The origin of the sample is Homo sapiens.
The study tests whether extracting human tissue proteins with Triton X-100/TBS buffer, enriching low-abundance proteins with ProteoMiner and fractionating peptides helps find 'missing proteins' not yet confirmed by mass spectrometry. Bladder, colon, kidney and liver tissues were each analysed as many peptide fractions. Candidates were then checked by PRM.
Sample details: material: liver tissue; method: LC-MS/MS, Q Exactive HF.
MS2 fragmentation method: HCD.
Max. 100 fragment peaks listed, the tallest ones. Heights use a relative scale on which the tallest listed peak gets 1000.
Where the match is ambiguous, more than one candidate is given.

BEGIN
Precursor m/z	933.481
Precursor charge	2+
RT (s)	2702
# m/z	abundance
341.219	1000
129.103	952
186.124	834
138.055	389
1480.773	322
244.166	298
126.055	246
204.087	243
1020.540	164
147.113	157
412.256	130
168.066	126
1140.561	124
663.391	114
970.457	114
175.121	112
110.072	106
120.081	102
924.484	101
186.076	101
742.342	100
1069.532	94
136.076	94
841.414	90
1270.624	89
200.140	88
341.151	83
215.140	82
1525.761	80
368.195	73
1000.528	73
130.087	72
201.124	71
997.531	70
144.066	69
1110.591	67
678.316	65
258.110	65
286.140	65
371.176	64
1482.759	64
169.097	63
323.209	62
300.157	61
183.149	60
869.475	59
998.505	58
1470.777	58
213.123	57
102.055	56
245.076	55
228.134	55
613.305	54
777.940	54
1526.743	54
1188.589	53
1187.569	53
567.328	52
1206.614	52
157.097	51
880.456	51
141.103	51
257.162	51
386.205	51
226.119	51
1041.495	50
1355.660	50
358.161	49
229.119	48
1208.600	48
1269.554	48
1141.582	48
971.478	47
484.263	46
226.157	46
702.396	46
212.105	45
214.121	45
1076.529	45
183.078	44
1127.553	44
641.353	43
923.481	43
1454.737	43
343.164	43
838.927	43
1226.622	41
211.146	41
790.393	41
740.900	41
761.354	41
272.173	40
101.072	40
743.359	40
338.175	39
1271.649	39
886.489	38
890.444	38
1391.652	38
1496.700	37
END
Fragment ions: a_1 at 102.055, y_1-H2O at 129.103, y_1-NH3 at 130.087, y_1 at 147.113, b_2-H2O at 183.078, y_2-H2O at 226.157, y_2 at 244.166, internal-AGK at 257.162, b_3 at 258.110, internal-EVA at 300.157, y_3-H2O at 323.209, y_3 at 341.219, internal-EEV at 358.161, b_4-H2O at 368.195, internal-PLC(+57.02) at 371.176, b_4 at 386.205, y_4 at 412.256, internal-PLC(+57.02)I at 484.263, internal-PLC(+57.02)IE at 613.305, b_12^2 at 678.316, y_13^2 at 740.900, internal-PLC(+57.02)IEE at 742.342, precursor-H2O^2 at 924.484, y_9 at 997.531, b_9 at 998.505, y_10 at 1110.591, b_10 at 1127.553, b_11-H2O at 1208.600, b_11 at 1226.622, y_11 at 1270.624, b_12 at 1355.660, b_13 at 1454.737, y_13 at 1480.773, b_14 at 1525.761
Call: EAGKPLC(+57.02)IEEVEVAPPK 0.90
Formula: C82H136N20O27S; Monoisotopic mass: 1864.9605 Da; Bonds covered: 13 of 16; Protein's organism: Homo sapiens; Residues whose order the peaks leave open: E1-G3, P5-L6